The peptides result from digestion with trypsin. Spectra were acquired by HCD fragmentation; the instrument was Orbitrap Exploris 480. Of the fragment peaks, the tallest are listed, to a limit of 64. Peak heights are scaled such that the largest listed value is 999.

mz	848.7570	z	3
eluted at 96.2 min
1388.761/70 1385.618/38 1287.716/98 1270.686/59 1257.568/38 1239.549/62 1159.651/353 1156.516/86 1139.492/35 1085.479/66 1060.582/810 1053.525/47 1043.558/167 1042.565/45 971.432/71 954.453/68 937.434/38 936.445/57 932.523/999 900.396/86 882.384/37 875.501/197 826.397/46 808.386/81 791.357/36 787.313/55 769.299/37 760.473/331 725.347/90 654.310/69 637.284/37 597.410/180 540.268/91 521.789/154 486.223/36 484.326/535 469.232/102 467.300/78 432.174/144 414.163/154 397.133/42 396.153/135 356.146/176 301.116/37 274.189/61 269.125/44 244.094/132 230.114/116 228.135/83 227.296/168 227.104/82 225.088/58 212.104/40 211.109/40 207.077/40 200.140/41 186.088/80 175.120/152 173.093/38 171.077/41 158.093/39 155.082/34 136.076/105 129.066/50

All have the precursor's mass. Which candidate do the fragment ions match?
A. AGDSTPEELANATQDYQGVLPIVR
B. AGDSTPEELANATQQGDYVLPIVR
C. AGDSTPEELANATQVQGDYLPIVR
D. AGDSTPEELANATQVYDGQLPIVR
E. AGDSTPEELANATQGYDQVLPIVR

Answer: C (AGDSTPEELANATQVQGDYLPIVR). The b and y ions that match come to 17 for A, 17 for B, 21 for C, 18 for D and 17 for E.

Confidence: high, 99%
Fragment matches: 129.07 b2; 136.08 imm Y; 155.08 int. AT-18; 158.09 y1-17; 173.09 int. AT; 175.12 y1; 186.09 int. AN; 200.14 int. QV-28; 212.10 int. TQ-18; 227.10 int. PE; 228.14 int. QV; 230.11 int. TQ; 244.09 b3; 274.19 y2; 301.12 int. QGD; 356.15 int. PEE; 414.16 b5-18; 432.17 b5; 467.30 y4-17; 469.23 int. PEEL; 484.33 y4; 521.79 y9-18(2+); 540.27 int. PEELA; 597.41 y5; 654.31 int. PEELAN; 760.47 y6; 769.30 b8-18; 787.31 b8; 875.50 y7; 882.38 b9-18; 900.40 b9; 932.52 y8; 971.43 b10; 1042.57 y9-18; 1043.56 y9-17; 1060.58 y9; 1085.48 b11; 1139.49 b12-17; 1156.52 b12; 1159.65 y10; 1239.55 b13-18; 1257.57 b13; 1270.69 y11-17; 1287.72 y11; 1385.62 b14; 1388.76 y12